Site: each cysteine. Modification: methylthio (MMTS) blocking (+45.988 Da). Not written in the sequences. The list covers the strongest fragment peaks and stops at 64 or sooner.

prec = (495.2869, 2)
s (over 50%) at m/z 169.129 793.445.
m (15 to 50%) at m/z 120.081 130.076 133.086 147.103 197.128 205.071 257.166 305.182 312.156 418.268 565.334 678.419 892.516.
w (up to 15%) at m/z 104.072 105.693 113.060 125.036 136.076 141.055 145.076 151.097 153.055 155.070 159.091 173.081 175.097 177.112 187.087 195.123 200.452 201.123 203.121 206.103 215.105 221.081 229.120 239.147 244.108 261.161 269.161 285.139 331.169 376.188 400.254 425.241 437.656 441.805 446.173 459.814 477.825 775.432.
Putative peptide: PVDIFLGTK (confidence 99%)
Modified residues: none; Elemental formula: C47H76N10O13; Calculated monoisotopic mass: 988.5593 Da; Mass error: -0.1 ppm; Intensity explained: 45%; Bonds covered: 6 of 8; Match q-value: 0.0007; Observed mass: 988.559 Da
Annotated peaks:
mz,ion
120.081,immonium F
197.128,b2
201.123,y4-NH3 2+
215.105,internal VD
229.120,internal DI
261.161,internal IF
305.182,y3
312.156,b3
376.188,internal DIF
400.254,y4-H2O
418.268,y4
425.241,b4
565.334,y5
678.419,y6
775.432,y7-H2O
793.445,y7
892.516,y8

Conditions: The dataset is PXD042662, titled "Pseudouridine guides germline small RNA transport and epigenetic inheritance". Sample from Arabidopsis thaliana. Sample details: extract: anti-GFP immunoprecipitation. The protein sample was treated with trypsin for digestion. These spectra were measured on Orbitrap Exploris 480.